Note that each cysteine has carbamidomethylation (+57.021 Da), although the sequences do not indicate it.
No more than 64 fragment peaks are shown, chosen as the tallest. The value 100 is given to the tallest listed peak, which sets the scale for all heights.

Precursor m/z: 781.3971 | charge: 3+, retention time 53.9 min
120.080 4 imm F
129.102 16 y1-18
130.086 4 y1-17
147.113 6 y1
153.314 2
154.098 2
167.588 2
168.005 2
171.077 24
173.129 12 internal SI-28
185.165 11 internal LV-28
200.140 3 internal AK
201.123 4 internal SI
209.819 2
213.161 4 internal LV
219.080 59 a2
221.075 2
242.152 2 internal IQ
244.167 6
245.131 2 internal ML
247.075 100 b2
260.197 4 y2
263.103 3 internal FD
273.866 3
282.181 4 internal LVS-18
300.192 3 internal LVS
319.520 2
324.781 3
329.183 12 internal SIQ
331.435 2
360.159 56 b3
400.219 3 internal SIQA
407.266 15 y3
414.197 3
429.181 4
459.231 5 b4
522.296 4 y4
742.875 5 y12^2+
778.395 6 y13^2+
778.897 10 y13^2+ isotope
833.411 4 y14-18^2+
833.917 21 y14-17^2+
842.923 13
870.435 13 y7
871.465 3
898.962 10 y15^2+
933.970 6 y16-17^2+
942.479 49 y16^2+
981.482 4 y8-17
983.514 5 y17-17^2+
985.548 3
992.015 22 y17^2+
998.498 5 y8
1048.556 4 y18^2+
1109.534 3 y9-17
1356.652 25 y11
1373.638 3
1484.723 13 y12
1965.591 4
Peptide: DMLVSIQAKTEQQNSFDFLK, 0.99
Chemical formula: C103H164N26O34S | Monoisotopic mass: 2341.1624 Da | Precursor mass error: +3.0 ppm | Intensity explained: 86% | Bonds covered: 13 of 19 | Protein: E3 ubiquitin-protein ligase TRIM69 (TRIM69, Q86WT6) | Protein positions: 252-271 | Taxon: Homo sapiens | Residues the ladder does not order: D1-M2, I6-Q7, T10-Q12, N14-F16

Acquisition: Taxonomy: Homo sapiens. Cleavage enzyme: trypsin. The method of fragmentation was HCD.